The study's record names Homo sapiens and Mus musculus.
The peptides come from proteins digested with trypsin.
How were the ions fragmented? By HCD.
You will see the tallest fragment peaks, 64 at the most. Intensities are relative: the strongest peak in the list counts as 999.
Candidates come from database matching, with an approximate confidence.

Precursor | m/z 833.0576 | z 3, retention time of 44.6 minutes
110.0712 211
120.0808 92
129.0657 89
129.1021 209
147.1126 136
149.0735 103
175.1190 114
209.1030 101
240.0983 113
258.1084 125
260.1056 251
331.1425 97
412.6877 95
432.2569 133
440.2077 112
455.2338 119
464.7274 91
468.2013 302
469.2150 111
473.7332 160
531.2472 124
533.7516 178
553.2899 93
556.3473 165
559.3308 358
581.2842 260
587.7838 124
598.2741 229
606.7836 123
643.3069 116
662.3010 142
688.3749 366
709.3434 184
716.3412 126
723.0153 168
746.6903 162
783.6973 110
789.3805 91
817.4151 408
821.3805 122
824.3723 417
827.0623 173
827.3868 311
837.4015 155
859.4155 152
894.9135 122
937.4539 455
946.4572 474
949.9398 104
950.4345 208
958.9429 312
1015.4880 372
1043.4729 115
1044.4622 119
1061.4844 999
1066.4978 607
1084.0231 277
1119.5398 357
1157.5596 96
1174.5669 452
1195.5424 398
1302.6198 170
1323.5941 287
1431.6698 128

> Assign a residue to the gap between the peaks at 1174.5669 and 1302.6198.
The two peaks differ by 128.0529; this matches glutamine (Q), residue mass 128.0586.

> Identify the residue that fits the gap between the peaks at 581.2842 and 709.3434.
gap=128.0592; residue=glutamine (Q); residue mass=128.0586

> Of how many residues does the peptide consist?
Residue count: 21.

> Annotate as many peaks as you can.
ion	m/z
y_1	147.1126
y_5	559.3308
y_6	688.3749
y_7	817.4151
y_8	946.4572
y_8^2	473.7332
y_9	1061.4844
y_9^2	531.2472
y_10	1174.5669
y_10^2	587.7838
y_11	1302.6198
y_12	1431.6698
y_12^2	716.3412
y_14^2	837.4015
y_15^2	894.9135
y_16^2	958.9429
y_17^2	1015.4880
y_18^2	1084.0231
y_18^3	723.0153
y_19^2	1119.5398
y_19^3	746.6903
y_20^3	789.3805
b_2	260.1056
b_3	331.1425
b_4	468.2013
b_5	581.2842
b_6	709.3434
b_7	824.3723
b_7^2	412.6877
b_8	937.4539
b_9	1066.4978
b_9^2	533.7516
b_10	1195.5424
b_10^2	598.2741
b_11	1323.5941
b_11^2	662.3010
y_1-H2O	129.1021
y_8-H2O^2	464.7274
y_9-H2O	1043.4729
y_9-NH3	1044.4622
y_11-NH3^2	643.3069
y_16-H2O^2	949.9398
y_16-NH3^2	950.4345
a_4	440.2077
a_5	553.2899
precursor-H2O^3	827.0623
precursor-NH3^3	827.3868
int(GA)	129.0657
int(AH)	209.1030
int(EQ-H2O)	240.0983
int(EQ)	258.1084
immonium H	110.0712

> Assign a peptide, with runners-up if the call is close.
MQAHIQDLEEQLDEEEGARQK
Confidence: 99%
Could also be: none in contention